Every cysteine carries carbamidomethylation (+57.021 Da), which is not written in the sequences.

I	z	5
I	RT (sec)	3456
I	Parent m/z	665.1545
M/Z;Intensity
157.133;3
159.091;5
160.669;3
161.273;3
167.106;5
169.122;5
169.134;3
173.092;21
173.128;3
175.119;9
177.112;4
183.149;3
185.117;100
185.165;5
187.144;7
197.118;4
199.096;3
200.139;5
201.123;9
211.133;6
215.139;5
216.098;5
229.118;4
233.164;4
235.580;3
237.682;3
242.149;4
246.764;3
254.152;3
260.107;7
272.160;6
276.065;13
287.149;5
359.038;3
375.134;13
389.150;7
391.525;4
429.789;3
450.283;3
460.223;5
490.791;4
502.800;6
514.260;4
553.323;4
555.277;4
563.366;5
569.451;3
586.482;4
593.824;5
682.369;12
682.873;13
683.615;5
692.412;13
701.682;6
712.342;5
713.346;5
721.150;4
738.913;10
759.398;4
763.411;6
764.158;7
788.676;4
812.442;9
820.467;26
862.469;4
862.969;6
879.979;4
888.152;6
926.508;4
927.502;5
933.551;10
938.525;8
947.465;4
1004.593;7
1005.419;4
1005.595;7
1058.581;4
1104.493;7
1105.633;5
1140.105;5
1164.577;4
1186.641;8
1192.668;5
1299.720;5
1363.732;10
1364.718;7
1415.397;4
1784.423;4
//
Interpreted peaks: y1 (175.119), y3 (450.283), y4 (563.366), y5 (692.412), y6 (820.467), y7 (933.551), y8 (1004.593), y8(2+) (502.800), y9 (1105.633), y9(2+) (553.323), y10 (1192.668), y12 (1363.732), y12(2+) (682.369), y13(2+) (738.913), y14(2+) (812.442), y15(2+) (862.969), y24(3+) (888.152), b2 (173.092), b3 (272.160), b3-H2O (254.152), int VCD (375.134), int CDI (389.150), y12(2+)+i (682.873), y8+i (1005.595)
Leading candidate: TAVCDIPPRGLKMSATFIGNSTAIQELFKR
Match probability: 0.99
Formula: C146H241N41O43S2; Monoisotopic mass: 3320.7373 Da; Mass error: -0.4 ppm; Explained intensity: 36%

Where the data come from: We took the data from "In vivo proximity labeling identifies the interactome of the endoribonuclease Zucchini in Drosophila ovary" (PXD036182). Taxonomy: Drosophila melanogaster. Sample details: material: ovary; extract: streptavidin-enriched biotinylated peptides. Protein cleavage by trypsin. Measured on Orbitrap Eclipse (HCD).